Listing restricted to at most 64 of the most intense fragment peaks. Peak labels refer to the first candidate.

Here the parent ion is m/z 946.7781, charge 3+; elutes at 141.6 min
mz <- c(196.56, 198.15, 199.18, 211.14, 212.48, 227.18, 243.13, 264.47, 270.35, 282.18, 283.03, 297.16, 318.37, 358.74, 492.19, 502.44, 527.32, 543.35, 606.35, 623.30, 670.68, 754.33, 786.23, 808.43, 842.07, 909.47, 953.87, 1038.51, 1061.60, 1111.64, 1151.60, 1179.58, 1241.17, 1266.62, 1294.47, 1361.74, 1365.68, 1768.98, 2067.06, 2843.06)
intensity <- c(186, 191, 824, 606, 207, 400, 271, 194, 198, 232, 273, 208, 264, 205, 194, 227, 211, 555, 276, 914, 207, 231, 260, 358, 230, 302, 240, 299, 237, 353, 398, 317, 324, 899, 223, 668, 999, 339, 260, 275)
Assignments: 606.35 y6 | 808.43 y8 | 909.47 y9 | 1038.51 y10 | 1151.60 y11 | 1361.74 y13
Best candidate: IAETMTC(cam)DPNNTEPLIETAMTTLGSK (toss-up)
Observed mass: 2837.312 Da
Probable second peptide in the scan: VLNSIVSSLENIPYGMR (2+), giving 527.32 b5 | 623.30 y5 | 1179.58 y10 | 1266.62 y11 | 1365.68 y12

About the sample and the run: The sample analysed here came from Sparus aurata. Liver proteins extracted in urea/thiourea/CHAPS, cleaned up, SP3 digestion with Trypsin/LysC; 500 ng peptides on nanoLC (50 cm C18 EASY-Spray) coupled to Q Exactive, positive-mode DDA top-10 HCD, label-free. Sample details: material: liver; trial: net handling; time: 45 days. The digest was prepared with trypsin. Instrument of acquisition: Q Exactive.